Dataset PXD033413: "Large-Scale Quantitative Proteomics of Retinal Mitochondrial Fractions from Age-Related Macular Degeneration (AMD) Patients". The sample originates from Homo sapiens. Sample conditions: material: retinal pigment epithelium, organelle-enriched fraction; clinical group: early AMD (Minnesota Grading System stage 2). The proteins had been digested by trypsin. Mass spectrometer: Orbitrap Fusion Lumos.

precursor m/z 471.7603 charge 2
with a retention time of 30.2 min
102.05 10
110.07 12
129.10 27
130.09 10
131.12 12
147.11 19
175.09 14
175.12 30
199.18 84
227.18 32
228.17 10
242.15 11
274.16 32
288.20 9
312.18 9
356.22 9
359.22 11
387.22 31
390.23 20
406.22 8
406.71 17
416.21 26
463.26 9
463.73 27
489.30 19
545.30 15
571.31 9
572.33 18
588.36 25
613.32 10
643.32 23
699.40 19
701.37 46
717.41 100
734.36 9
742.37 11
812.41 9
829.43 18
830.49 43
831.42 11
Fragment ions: 175.12 = y1, 312.18 = y2, 572.33 = y4, 701.37 = y5, 829.43 = y6, 242.15 = b2, 812.41 = y6-NH3, 406.22 = y6-H2O²⁺, 406.71 = y6-NH3²⁺, 102.05 = Imm-E, 110.07 = Imm-H
Possible sequences:
  IQEFIHR 0.98
Chemical formula: C43H67N13O11 | Calculated mass: 941.5083 Da | Precursor error: -2.4 ppm | Intensity explained: 22% | Bond coverage: 5 of 6 | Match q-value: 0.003 | Source protein: Retinal-specific phospholipid-transporting ATPase ABCA4 (ABCA4, P78363) | Location: 284-290 | Neutral mass: 941.506 Da | Order not shown by the fragments: F4-I5